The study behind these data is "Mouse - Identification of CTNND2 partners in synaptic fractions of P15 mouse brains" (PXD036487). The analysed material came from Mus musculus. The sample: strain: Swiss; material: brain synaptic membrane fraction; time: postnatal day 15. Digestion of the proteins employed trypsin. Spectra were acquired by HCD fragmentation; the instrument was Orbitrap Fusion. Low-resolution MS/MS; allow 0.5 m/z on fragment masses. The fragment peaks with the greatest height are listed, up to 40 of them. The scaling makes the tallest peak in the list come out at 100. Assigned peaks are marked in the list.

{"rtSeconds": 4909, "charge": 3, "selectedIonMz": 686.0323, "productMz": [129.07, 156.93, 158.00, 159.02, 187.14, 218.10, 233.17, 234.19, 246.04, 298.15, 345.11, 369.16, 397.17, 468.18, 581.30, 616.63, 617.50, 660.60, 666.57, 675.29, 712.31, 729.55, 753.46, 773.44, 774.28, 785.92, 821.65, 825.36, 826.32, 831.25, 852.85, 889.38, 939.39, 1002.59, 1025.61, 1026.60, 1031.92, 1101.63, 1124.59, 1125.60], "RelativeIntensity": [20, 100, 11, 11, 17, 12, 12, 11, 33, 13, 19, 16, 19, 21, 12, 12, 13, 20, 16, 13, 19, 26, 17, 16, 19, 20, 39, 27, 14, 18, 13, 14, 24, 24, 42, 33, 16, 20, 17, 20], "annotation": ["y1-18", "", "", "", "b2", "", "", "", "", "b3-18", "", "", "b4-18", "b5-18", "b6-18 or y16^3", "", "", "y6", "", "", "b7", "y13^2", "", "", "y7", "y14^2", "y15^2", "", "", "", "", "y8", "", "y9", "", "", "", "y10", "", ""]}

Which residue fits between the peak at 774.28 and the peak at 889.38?
Delta = 115.10; match: aspartate (D) (residue mass 115.03).

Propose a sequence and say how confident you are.
EGEVAIIDKVLDNPDLTSK (99%)

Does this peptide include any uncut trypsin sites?
1 (after K9).

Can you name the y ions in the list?
y6, y7, y8, y9, y10, y13, y14 and y15.

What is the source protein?
Connector enhancer of kinase suppressor of ras 2 (Cnksr2, Q80YA9), residues 964 to 982.